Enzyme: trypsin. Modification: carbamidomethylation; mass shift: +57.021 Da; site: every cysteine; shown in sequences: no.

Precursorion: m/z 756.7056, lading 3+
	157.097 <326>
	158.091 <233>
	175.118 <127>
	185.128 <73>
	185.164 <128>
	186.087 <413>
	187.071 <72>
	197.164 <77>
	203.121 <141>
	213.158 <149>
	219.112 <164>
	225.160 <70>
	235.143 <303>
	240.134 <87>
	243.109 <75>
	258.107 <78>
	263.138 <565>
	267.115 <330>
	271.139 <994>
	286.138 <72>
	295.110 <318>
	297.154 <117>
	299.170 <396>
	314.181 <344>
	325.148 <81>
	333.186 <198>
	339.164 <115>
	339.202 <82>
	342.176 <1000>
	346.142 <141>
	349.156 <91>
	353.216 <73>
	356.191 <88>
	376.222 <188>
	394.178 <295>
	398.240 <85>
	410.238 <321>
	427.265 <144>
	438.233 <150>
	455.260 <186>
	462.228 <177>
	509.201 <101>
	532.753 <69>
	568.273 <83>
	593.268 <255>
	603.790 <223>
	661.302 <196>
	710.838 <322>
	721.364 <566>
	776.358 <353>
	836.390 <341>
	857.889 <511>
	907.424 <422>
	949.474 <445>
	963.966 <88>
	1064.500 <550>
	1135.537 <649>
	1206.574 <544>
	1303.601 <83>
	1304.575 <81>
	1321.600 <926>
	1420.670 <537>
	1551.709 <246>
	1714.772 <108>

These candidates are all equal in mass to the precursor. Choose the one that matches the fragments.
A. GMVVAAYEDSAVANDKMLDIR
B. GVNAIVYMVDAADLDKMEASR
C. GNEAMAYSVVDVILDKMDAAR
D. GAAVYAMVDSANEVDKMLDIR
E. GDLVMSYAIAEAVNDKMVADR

B (GVNAIVYMVDAADLDKMEASR).

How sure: 99%
Matched peaks: 157.097 (b2+); 158.091 (y1-NH3+); 175.118 (y1+); 185.128 (internal AI); 185.164 (internal IV-CO); 186.087 (internal NA); 187.071 (internal DA); 213.158 (internal IV); 235.143 (internal VY-CO); 258.107 (internal DAA); 263.138 (internal VY); 267.115 (internal YM-CO); 271.139 (b3+); 286.138 (internal VDA); 295.110 (internal YM); 299.170 (internal NAI); 314.181 (a4+); 325.148 (b4-NH3+); 333.186 (y3+); 342.176 (b4+); 346.142 (internal MVD); 376.222 (internal IVY); 394.178 (internal VYM); 398.240 (internal VNAI); 427.265 (a5+); 438.233 (b5-NH3+); 455.260 (b5+); 462.228 (y4+); 509.201 (internal YMVD); 532.753 (y9++); 568.273 (y10++); 593.268 (y5+); 603.790 (y11++); 661.302 (y12++); 710.838 (y13++); 721.364 (y6+); 776.358 (y14++); 836.390 (y7+); 857.889 (y15++); 907.424 (y16++); 949.474 (y8+); 963.966 (y17++); 1064.500 (y9+); 1135.537 (y10+); 1206.574 (y11+); 1303.601 (y12-H2O+); 1304.575 (y12-NH3+); 1321.600 (y12+); 1420.670 (y13+); 1551.709 (y14+); 1714.772 (y15+)